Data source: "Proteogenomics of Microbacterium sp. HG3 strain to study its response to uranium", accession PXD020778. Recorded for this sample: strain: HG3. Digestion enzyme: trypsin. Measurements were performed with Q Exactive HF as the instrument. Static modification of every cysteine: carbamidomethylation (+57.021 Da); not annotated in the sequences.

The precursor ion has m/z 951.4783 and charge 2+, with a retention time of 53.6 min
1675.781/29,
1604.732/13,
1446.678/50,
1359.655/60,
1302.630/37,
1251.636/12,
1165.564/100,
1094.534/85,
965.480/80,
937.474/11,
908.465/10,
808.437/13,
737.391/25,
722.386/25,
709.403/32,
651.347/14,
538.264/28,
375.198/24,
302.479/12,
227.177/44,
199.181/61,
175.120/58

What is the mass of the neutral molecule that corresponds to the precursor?
The m/z less the proton mass (1.00728), all multiplied by 2, is 1900.942 Da.

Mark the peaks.
1165.564 = y10, 1094.534 = y9, 965.480 = y8, 199.181 = a2, 1359.655 = y12, 175.120 = y1, 1446.678 = y13, 227.177 = b2, 1302.630 = y11, 709.403 = a8, 1675.781 = y16, 538.264 = y4, 722.386 = y6, 737.391 = b8, 375.198 = y3, 651.347 = y5, 808.437 = b9, 1604.732 = y15, 1251.636 = b13, 937.474 = b10, 908.465 = y7

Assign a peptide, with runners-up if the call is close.
LLAGTSGHAEGWALYAER
Confidence: 0.99

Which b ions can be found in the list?
b2, b8, b9, b10 and b13.